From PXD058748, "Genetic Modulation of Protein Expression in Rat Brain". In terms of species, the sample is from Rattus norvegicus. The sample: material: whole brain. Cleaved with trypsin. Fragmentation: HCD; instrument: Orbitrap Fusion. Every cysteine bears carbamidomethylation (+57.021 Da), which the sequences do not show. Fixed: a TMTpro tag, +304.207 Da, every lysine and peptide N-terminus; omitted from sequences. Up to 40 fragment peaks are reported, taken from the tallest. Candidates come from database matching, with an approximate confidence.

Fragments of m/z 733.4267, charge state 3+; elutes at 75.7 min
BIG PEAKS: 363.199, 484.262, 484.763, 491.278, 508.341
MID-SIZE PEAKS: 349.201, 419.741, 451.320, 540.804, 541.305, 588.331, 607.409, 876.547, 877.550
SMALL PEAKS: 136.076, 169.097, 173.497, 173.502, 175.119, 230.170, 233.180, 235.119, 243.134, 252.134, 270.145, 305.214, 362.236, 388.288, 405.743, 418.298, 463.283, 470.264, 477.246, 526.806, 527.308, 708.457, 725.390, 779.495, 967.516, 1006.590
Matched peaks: 169.10 (int. PA) | 235.12 (int. PH) | 243.13 (int. LE) | 252.13 (int. PAT-H2O) | 270.15 (int. PAT) | 305.21 (cleaved tag) | 362.24 (b1) | 363.20 (b4++) | 419.74 (b5++) | 451.32 (y1) | 463.28 (a2) | 477.25 (int. EPHL) | 484.26 (b6++) | 484.76 (b6++ iso1) | 491.28 (b2) | 508.34 (y2) | 540.80 (b7++) | 588.33 (b3) | 607.41 (y3) | 708.46 (y4) | 725.39 (b4) | 779.50 (y5) | 876.55 (y6) | 877.55 (y6 iso1) | 967.52 (b6)
Plausible peptides:
* GEPHLELLEPATVGK (firm)
Theoretical neutral mass: 2197.2604 Da
Error: -1.0 ppm
Backbone bonds with an ion: 13 of 14
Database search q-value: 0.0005
From protein: RNA pseudouridine synthase domain containing 2 (Rpusd2, D4ACD4)
Position in protein: 80-94